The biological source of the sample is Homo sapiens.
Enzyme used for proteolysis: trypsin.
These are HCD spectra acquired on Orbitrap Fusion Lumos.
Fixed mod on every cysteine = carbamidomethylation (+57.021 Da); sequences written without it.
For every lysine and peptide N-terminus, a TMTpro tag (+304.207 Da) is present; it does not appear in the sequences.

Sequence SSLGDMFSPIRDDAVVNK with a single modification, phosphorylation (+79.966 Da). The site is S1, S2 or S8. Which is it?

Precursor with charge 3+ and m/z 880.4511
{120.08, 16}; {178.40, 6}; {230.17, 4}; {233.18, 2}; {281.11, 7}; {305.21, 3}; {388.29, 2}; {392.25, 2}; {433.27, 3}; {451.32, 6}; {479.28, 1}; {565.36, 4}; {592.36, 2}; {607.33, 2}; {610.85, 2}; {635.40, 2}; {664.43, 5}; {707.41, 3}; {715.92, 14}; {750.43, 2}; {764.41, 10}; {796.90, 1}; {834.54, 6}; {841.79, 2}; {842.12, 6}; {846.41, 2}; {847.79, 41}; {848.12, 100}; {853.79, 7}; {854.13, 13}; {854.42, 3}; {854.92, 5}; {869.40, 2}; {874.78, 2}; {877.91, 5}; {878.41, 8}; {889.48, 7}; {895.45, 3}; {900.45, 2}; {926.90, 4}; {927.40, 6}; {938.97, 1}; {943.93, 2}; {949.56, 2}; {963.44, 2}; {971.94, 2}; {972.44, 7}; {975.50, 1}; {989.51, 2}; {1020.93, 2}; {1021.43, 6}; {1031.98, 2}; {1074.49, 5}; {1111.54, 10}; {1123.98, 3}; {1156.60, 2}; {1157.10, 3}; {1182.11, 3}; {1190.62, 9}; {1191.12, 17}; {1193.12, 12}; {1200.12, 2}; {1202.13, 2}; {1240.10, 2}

It sits on S8: SSLGDMFS[Phospho]PIRDDAVVNK. The evidence from b3 at 592.36, b5 at 764.41 and b6 at 895.45 fits S8 and not S2. On the basis of b3 at 592.36, b5 at 764.41 and b6 at 895.45, the site that fits is S8, not S1.

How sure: 99%
Fragment matches: 120.08 (immonium F), 305.21 (cleaved tag), 392.25 (b1), 451.32 (y1), 479.28 (b2), 565.36 (y2), 592.36 (b3), 610.85 (y8 2+), 664.43 (y3), 707.41 (y10-NH3 2+), 715.92 (y10 2+), 750.43 (y11-H3PO4 2+), 764.41 (b5), 796.90 (b12-H3PO4 2+), 834.54 (y5), 847.79 (p-H3PO4 3+), 848.12 (p-H3PO4 3+ isotope), 854.42 (b13-H3PO4 2+), 854.92 (b13-H3PO4 2+ isotope), 874.78 (p-NH3 3+), 889.48 (y13-H3PO4 2+), 895.45 (b6), 949.56 (y6), 975.50 (y15-H3PO4 2+), 1111.54 (b8-H3PO4)